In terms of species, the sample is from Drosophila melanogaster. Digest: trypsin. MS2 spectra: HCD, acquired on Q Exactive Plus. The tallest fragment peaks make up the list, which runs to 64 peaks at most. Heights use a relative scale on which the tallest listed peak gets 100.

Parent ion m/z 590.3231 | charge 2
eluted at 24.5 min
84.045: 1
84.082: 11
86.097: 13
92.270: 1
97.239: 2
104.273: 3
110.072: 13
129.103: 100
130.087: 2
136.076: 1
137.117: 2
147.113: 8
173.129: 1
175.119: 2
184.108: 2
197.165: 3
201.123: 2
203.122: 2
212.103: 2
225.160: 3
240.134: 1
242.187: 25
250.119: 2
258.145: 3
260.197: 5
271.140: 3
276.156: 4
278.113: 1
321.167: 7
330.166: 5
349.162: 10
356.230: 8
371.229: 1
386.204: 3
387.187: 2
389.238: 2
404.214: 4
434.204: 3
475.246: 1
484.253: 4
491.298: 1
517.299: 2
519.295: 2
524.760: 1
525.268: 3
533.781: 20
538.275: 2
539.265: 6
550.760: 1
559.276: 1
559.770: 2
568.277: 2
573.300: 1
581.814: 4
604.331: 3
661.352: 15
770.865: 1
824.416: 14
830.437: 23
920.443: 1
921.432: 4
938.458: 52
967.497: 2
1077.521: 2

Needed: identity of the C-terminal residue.
K, lysine.

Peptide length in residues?
10 residues in total.

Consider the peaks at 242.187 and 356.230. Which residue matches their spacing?
A residue mass of 114.043, that of asparagine (N), matches the observed gap of 114.043.

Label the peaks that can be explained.
imm E-H2O 84.045, imm K-NH3 84.082, imm L/I 86.097, y1-H2O 129.103, y1-NH3 130.087, imm Y 136.076, y1 147.113, internal SI-CO 173.129, internal SI 201.123, b2-NH3 225.160, b2 242.187, internal NY-CO 250.119, y2-H2O 258.145, y2 276.156, internal NY 278.113, b3 356.230, y3-H2O 386.204, y3-NH3 387.187, y3 404.214, a4 491.298, y4 517.299, b4 519.295, y9-NH3++ 525.268, y9++ 533.781, prec-NH3++ 581.814, y5 604.331, y6 661.352, y7 824.416, y8-H2O 920.443, y8-NH3 921.432, y8 938.458

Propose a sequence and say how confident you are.
LKNYGSIQEK
Estimated confidence: 99%

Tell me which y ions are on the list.
y1, y2, y3, y4, y5, y6, y7, y8 and y9.

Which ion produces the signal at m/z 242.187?
The ion b2 gives the peak at m/z 242.187; it corresponds to the first 2 residues (LK), charge 1+.

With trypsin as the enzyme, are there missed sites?
The chain stayed uncut after K2, which makes 1.